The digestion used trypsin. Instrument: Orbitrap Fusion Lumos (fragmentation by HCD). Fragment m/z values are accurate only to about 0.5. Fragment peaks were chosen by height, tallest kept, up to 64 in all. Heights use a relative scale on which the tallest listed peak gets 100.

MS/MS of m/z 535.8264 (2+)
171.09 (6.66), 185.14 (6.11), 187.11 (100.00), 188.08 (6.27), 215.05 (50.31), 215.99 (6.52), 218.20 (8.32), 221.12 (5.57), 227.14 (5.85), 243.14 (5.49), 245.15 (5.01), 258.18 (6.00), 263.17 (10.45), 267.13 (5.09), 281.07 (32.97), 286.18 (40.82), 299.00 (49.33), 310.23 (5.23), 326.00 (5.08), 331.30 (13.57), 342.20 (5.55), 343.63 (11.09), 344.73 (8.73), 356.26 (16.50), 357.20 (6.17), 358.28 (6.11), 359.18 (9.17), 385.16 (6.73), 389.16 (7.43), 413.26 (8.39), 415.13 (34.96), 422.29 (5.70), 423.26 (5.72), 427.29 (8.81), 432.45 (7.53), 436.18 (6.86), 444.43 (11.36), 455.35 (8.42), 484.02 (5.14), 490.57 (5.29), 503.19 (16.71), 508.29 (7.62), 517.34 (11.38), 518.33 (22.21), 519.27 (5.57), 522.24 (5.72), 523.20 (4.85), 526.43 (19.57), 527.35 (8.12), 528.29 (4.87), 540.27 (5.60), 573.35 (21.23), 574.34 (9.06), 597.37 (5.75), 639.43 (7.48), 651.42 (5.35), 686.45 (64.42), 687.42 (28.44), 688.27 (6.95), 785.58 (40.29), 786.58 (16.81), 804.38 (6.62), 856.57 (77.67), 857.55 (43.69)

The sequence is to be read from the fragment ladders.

At charge 2+, a precursor m/z of 535.8264 gives a neutral mass of 1069.638 Da.

y fragments, read from the C-terminus, starting with one water and one proton (19.018):
y2 218.20: +199.18 = tentatively A + K/Q, order unknown
y3 331.30: +113.10 = L/I
y4 444.43: +113.13 = L/I
y5 573.35: +128.92 = E
y6 686.45: +113.10 = L/I
y7 785.58: +99.13 = V
y8 856.57: +70.99 = A
Remaining mass between the last y ion and MH+: 214.08 = tentatively D + V, or L/I + T, order unknown

For the b series, read from the N-terminus and start from a proton (1.007):
b2 215.05: +214.04 = tentatively D + V, or L/I + T, order unknown
b3 286.18: +71.13 = A
b4 385.16: +98.98 = V

These steps get as far as <gap 214.04>AVLELL<gap 199.18>, leaving the gaps open. L is written for L/I.

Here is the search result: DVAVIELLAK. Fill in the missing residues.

The gap of 214.04 is DV, calculated 214.095.
The gap of 199.18 is AK, calculated 199.132.
Its calculated mass is 1069.638 Da, and the precursor gives 1069.638.

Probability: 99%
Explained peaks: 218.20 y2; 331.30 y3; 444.43 y4; 573.35 y5; 686.45 y6; 785.58 y7; 856.57 y8; 215.05 b2; 286.18 b3; 385.16 b4; 427.29 y4-NH3; 187.11 a2; 258.18 a3; 574.34 y5+i; 687.42 y6+i; 786.58 y7+i; 857.55 y8+i